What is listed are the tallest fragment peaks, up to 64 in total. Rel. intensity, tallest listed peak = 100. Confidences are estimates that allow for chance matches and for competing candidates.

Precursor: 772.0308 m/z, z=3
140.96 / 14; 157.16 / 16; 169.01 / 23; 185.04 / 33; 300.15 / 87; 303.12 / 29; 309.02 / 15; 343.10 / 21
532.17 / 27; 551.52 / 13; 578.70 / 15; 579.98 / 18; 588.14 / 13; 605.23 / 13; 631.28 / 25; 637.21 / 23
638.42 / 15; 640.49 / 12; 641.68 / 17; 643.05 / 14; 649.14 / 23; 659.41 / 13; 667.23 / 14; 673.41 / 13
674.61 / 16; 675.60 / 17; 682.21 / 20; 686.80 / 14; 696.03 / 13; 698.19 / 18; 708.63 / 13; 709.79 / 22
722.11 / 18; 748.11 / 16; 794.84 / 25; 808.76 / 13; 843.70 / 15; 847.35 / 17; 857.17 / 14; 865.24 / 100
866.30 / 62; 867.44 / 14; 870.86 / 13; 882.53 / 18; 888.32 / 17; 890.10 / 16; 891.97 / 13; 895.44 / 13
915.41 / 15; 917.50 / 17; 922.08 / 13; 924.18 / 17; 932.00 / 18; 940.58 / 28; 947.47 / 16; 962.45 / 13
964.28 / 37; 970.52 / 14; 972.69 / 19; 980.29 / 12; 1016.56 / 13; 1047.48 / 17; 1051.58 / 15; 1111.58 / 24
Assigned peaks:
865.24,y7
300.15,b3
866.30,y7 13C
964.28,y8
185.04,b2
303.12,y2
532.17,y4
794.84,y14(2+)
631.28,y5
1111.58,y9
343.10,a4
972.69,y18(2+)
924.18,y17(2+)
888.32,y16(2+)
847.35,y7-18
157.16,a2
891.97,b18(2+)
Suggested sequence: LADAPASTSSSSQM(+15.99)VPHVQTHF, probability 0.99
Modifications: oxidation on M14
Theoretical neutral mass: 2313.0696 Da
Precursor error: +0.4 ppm
Bond coverage: 12 of 21
Measured neutral mass: 2313.071 Da

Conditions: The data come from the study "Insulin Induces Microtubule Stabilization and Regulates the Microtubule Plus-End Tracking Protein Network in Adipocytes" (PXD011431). The study's record names Rattus norvegicus and Mus musculus. Expect fragment mass errors of up to 0.5 m/z.